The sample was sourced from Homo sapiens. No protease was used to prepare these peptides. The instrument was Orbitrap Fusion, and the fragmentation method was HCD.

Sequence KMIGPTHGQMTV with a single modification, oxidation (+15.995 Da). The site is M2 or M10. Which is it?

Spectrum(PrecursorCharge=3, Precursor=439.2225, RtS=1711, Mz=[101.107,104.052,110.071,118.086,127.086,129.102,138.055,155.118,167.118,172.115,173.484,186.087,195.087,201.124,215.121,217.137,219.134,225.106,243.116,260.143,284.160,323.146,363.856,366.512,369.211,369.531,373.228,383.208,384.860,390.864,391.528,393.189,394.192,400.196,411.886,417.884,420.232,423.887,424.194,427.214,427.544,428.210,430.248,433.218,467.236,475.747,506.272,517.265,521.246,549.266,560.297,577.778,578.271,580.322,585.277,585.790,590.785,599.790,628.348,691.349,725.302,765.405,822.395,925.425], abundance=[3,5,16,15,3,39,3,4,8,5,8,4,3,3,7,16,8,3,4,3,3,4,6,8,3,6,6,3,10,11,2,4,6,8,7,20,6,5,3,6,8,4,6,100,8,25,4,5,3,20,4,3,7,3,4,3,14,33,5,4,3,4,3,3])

The modification is located at M10, i.e. KMIGPTHGQM(+15.99)TV. The fragment evidence, b3+ at 373.228, b4+ at 430.248 and b9++ at 475.747, agrees with M10 but not with M2.

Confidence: very high, 99%
Fragment annotation:
118.086,y1+
219.134,y2+
260.143,b2+
373.228,b3+
430.248,b4+
628.348,b6+
765.405,b7+
383.208,b7++
475.747,b9++
549.266,b10++
599.790,b11++
201.124,y2-H2O+
925.425,y9-H2O+
585.277,y11-H2O++
243.116,b2-NH3+
467.236,b9-NH3++
590.785,b11-H2O++
101.107,a1+
433.218,prec-H2O+++
186.087,internal GQ
195.087,internal HG
323.146,internal HGQ
369.211,internal IGPT
393.189,internal GPTH
424.194,internal THGQ
521.246,internal PTHGQ
104.052,M immonium
110.071,H immonium